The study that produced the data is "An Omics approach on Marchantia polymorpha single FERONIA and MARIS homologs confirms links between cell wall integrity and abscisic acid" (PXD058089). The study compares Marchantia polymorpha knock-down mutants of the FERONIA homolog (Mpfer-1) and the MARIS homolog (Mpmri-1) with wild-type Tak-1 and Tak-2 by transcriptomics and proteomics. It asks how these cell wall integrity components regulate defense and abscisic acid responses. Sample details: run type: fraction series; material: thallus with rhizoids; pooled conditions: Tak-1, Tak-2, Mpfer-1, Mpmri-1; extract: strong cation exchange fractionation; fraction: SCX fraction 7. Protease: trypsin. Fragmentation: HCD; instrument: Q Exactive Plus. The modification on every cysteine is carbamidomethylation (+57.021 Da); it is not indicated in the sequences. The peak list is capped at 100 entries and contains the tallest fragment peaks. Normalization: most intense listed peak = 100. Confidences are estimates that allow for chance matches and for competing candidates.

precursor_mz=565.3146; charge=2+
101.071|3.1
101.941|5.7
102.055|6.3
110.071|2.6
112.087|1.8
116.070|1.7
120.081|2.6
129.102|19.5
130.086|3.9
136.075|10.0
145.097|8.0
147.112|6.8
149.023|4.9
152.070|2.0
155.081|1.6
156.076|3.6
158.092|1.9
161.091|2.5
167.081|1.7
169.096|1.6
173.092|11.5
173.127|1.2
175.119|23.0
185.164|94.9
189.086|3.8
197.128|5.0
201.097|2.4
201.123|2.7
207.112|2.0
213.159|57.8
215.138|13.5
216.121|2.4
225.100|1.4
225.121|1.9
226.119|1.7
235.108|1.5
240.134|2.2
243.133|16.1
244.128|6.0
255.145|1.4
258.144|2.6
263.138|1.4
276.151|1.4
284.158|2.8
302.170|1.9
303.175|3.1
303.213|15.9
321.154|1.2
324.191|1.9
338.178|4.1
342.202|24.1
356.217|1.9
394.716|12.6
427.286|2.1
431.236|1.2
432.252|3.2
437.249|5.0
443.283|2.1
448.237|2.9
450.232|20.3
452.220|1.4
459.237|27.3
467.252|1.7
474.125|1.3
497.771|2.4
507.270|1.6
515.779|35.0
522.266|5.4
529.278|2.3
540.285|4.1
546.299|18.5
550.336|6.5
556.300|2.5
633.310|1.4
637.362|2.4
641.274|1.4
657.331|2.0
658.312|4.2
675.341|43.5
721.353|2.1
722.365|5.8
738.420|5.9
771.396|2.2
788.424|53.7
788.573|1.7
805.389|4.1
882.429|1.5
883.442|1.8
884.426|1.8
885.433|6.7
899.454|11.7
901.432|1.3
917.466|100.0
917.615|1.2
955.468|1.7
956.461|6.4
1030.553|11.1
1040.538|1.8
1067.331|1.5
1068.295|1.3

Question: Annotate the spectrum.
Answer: 102.06 [immonium E], 112.09 [immonium R-NH3], 158.09 [y1-NH3], 175.12 [y1], 185.16 [a2], 213.16 [b2], 215.14 [internal LE-CO], 225.12 [internal LE-H2O], 240.13 [internal EK-H2O], 243.13 [internal LE], 258.14 [internal EK], 303.21 [y2], 324.19 [b3-H2O], 338.18 [y5 2+], 342.20 [b3], 356.22 [internal LEI], 394.72 [y6 2+], 432.25 [y3], 450.23 [y7-H2O 2+], 459.24 [y7 2+], 507.27 [y8-NH3 2+], 515.78 [y8 2+], 546.30 [y4], 657.33 [y5-H2O], 658.31 [y5-NH3], 675.34 [y5], 771.40 [y6-NH3], 788.42 [y6], 899.45 [y7-H2O], 917.47 [y7], 1030.55 [y8]

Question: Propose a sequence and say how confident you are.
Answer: VLEIENEKR
P(correct): 99%

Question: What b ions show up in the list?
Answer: b2 and b3.

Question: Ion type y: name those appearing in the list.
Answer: y1, y2, y3, y4, y5, y6, y7 and y8.